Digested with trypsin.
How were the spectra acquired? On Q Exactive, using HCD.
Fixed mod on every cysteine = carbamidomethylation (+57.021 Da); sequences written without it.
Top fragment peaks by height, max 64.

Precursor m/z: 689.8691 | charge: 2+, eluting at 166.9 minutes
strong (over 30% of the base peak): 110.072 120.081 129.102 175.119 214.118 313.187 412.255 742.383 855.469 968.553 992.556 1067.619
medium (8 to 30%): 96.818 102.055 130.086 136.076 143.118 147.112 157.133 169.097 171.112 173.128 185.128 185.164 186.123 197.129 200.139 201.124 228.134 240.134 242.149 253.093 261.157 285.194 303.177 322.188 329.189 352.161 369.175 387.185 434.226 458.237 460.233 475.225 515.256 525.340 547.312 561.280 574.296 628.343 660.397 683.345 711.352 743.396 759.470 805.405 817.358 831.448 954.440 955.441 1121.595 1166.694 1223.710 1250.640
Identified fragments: 175.12 y1 +R, 322.19 y2 +F, 992.56 y8, 1121.60 y9 +E, 1250.64 y10 +E, 387.19 b3 +KEE, 240.13 b2-H2O, 369.18 b3-H2O, 102.06 Imm-E, 120.08 Imm-F
Best candidate: KEEPAFLLEFR (prob. 0.99)
Theoretical neutral mass: 1377.7293 Da; Mass error: -4.1 ppm; Share of listed intensity explained: 17%; Backbone bonds with an ion: 5 of 10; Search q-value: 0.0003; Stretches of unproven order: P4-E9
Probably mixed in: HDVIAFLTNVNEHVGDAGR (3+, m/z 688.68): 253.09 b2, 303.18 y3, 352.16 b3, 475.23 y5, 574.30 y6, 711.35 y7, 954.44 y9